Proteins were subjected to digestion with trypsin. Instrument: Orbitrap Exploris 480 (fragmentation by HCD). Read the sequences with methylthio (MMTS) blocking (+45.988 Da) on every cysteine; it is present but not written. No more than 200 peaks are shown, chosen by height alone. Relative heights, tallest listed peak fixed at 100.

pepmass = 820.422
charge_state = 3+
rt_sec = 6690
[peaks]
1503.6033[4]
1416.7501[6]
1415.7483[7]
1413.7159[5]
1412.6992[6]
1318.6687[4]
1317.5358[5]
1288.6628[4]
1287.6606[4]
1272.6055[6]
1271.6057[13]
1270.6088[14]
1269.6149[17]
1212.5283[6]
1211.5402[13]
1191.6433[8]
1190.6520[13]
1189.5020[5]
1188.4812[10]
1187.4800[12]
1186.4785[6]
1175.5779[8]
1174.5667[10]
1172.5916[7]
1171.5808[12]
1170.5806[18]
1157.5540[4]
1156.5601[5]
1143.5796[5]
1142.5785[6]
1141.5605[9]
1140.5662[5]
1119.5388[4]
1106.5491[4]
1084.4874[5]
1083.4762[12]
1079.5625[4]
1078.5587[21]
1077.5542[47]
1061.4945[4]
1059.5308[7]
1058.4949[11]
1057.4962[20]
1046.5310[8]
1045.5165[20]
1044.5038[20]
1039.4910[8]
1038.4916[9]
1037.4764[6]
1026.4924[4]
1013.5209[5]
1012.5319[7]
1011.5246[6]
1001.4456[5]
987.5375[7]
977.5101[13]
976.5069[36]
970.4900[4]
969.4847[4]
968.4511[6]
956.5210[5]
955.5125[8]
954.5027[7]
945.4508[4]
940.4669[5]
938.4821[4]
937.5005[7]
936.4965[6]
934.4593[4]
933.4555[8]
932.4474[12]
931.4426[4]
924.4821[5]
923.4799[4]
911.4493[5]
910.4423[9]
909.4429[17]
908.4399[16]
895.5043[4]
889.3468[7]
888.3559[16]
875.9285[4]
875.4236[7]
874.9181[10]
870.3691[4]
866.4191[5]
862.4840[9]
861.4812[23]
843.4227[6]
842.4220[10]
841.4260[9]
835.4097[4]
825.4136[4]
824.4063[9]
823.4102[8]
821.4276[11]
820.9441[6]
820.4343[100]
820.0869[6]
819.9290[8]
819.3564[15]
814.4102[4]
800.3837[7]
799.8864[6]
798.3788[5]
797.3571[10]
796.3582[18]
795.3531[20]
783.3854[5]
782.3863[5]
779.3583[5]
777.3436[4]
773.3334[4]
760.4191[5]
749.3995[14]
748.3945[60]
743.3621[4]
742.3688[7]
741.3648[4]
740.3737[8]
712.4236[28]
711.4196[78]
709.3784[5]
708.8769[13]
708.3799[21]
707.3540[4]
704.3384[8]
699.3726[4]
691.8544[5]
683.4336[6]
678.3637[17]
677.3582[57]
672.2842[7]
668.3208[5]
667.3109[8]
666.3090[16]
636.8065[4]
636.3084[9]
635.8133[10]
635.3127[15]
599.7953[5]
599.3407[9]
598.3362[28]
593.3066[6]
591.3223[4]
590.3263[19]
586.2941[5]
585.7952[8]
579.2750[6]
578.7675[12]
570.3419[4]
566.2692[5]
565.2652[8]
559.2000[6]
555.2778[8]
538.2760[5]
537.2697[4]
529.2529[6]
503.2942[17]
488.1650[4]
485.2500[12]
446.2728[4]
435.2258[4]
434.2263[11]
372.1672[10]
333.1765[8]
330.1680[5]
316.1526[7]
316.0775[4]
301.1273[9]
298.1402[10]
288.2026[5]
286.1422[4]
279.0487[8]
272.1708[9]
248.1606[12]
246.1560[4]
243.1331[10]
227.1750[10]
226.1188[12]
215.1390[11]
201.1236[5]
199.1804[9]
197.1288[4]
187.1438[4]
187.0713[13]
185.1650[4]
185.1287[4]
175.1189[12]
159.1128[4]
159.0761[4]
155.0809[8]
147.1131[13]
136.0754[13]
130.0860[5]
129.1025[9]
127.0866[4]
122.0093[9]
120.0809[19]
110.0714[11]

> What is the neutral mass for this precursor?
Computed: 2458.244 Da. Method: (m/z − 1.00728) × 3.

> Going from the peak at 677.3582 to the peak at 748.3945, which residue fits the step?
Delta = 71.0363; match: alanine (A) (residue mass 71.0371).

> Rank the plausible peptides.
1. YHALLIPSCPGALTDLASSGSLAR, confident, 99%

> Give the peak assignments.
110.0714 (immonium H), 127.0866 (int PG-CO), 136.0754 (immonium Y), 155.0809 (int PG), 159.0761 (int AS), 175.1189 (y1), 185.1287 (int AL), 187.1438 (int LT-CO), 197.1288 (int LT-H2O), 199.1804 (int LL-CO), 201.1236 (int SL), 215.1390 (int LT), 226.1188 (int PGA), 227.1750 (int LL), 246.1560 (y2), 301.1273 (b2), 330.1680 (int LTD), 372.1672 (b3), 446.2728 (y4), 485.2500 (b4), 488.1650 (int PSCPG), 503.2942 (y5), 555.2778 (int PGALTD), 559.2000 (int PSCPGA), 570.3419 (a5), 590.3263 (y6), 598.3362 (b5), 599.3407 (b5 isotope), 599.7953 (b11++), 635.3127 (b12++), 635.8133 (b12++ isotope), 677.3582 (y7), 678.3637 (y7 isotope), 691.8544 (b13++), 699.3726 (y15-H2O++), 708.3799 (y15++), 708.8769 (y15++ isotope), 709.3784 (y15++ 2nd isotope), 711.4196 (b6), 712.4236 (b6 isotope), 742.3688 (b14++), 748.3945 (y8), 749.3995 (y8 isotope), 799.8864 (b15++), 800.3837 (b15++ isotope), 814.4102 (precursor-H2O+++), 861.4812 (y9), 862.4840 (y9 isotope), 874.9181 (y18++), 875.4236 (y18++ isotope), 875.9285 (y18++ 2nd isotope), 895.5043 (b8), 976.5069 (y10), 977.5101 (y10 isotope), 1026.4924 (b9-H2O), 1044.5038 (b9), 1045.5165 (b9 isotope), 1077.5542 (y11), 1078.5587 (y11 isotope), 1079.5625 (y11 2nd isotope), 1141.5605 (b10), 1269.6149 (b12), 1270.6088 (b12 isotope), 1271.6057 (b12 2nd isotope), 1272.6055 (b12 3rd isotope), 1415.7483 (y15), 1416.7501 (y15 isotope)

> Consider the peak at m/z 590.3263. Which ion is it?
The ion observed at m/z 590.3263 is y6. It represents the last 6 residues (SGSLAR), charge 1+.

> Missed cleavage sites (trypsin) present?
Missed sites: 0.

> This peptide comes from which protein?
Glutamine amidotransferase-like class 1 domain-containing protein 1 (Gatd1, M0R4Z8), residues 150 to 173.

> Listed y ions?
y1, y2, y4, y5, y6, y7, y8, y9, y10, y11, y15 and y18.